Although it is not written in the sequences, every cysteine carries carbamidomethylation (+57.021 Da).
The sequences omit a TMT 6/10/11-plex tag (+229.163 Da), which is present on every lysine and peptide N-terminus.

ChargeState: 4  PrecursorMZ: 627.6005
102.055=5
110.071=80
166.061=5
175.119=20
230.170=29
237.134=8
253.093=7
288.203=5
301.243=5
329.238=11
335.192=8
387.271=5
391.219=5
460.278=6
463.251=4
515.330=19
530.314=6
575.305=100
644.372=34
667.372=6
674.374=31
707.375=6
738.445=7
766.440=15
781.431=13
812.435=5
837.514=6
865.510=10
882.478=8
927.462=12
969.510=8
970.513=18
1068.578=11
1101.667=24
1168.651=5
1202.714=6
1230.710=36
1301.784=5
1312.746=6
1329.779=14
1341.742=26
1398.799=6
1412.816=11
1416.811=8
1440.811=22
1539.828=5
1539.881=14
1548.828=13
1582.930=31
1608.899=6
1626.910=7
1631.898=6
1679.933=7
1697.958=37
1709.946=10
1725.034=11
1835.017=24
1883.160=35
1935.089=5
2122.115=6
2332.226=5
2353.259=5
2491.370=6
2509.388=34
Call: VMDVHDGKVVSTHEQVLR (0.99)
Elemental formula: C103[13C]8H185N29[15N]2O32S; Monoisotopic mass: 2506.3732 Da; Precursor mass error: -0.1 ppm; Share of listed intensity explained: 45%; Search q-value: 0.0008; Precursor neutral mass: 2506.373 Da; Residues the ladder does not order: H5-V9
Fragment assignments: 102.055 immonium E | 110.071 immonium H | 175.119 y1 | 230.170 tag ion | 237.134 int. VH | 253.093 int. HD | 288.203 y2 | 301.243 a1 | 329.238 b1 | 387.271 y3 | 391.219 y6^2+ | 460.278 b2 | 515.330 y4 | 530.314 int. DGK | 575.305 b3 | 644.372 y5 | 667.372 int. HDGK | 674.374 b4 | 781.431 y6 | 882.478 y7 | 969.510 y8 | 1068.578 y9 | 1679.933 y13-NH3

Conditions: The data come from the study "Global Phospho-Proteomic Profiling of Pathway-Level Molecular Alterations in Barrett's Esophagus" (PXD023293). In terms of species, the sample is from Homo sapiens. Recorded for this sample: material: esophageal biopsy; multiplexed: Barrett's esophagus, paired adjacent normal and non-Barrett's control biopsies. The proteins were cleaved with trypsin. Acquisition was done on Q Exactive HF-X. Charge deconvolution was applied to those fragments whose charge was readable.